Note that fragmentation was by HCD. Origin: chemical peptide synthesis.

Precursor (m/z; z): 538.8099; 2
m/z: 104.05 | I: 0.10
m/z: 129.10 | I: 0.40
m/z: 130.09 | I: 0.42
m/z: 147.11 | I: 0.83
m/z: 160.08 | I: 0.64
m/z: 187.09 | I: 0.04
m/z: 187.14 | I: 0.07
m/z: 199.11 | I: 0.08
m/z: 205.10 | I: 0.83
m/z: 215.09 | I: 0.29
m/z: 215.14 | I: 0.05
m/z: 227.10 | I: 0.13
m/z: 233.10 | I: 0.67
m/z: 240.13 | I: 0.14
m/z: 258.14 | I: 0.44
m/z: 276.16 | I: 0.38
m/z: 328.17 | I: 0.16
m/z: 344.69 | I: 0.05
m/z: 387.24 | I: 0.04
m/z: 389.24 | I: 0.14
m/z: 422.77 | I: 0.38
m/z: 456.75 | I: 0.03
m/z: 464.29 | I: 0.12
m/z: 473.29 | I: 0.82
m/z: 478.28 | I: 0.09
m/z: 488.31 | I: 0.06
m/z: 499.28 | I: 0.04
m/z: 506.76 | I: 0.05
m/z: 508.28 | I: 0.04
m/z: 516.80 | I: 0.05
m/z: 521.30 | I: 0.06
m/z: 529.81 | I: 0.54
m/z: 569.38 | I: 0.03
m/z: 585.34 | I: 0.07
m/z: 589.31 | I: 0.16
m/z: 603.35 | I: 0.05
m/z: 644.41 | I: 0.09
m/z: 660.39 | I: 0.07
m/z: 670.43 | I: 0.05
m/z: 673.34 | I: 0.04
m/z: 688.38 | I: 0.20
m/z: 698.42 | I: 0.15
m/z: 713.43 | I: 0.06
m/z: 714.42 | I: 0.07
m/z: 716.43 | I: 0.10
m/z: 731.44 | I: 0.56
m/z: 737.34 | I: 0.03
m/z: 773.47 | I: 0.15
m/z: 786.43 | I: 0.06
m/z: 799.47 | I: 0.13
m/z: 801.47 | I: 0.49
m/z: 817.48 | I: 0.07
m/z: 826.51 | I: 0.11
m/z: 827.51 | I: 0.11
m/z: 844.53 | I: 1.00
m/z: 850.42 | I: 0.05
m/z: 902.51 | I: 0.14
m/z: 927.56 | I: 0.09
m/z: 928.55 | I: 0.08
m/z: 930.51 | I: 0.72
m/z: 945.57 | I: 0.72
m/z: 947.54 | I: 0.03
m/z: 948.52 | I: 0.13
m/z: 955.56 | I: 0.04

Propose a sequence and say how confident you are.
1) MTLSRVLEK [high]

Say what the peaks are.
y1 at 147.11, y2 at 276.16, y3 at 389.24, y4 at 488.31, y5 at 644.41, y6 at 731.44, y7 at 844.53, y7²⁺ at 422.77, y8 at 945.57, y8²⁺ at 473.29, b2 at 233.10, b5 at 589.31, b6 at 688.38, b6²⁺ at 344.69, b7 at 801.47, b8 at 930.51, y1-H2O at 129.10, y1-NH3 at 130.09, y2-H2O at 258.14, y6-H2O at 713.43, y6-NH3 at 714.42, y7-H2O at 826.51, y7-NH3 at 827.51, y8-H2O at 927.56, y8-NH3 at 928.55, y8-H2O²⁺ at 464.29, b2-H2O at 215.09, b3-H2O at 328.17, b8-H2O²⁺ at 456.75, a2 at 205.10, a6 at 660.39, a7 at 773.47, a8 at 902.51, prec-H2O²⁺ at 529.81, internal-TL-CO at 187.14, internal-TL at 215.14, M immonium at 104.05

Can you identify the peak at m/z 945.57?
At m/z 945.57: y8, corresponding to the last 8 residues (TLSRVLEK), charge 1+.

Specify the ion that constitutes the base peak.
That peak, m/z 844.53, is y7: the last 7 residues (LSRVLEK), charge 1+.

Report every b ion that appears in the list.
b2, b5, b6, b7 and b8.

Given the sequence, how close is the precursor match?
-0.7 ppm, based on a calculated m/z of 538.8103.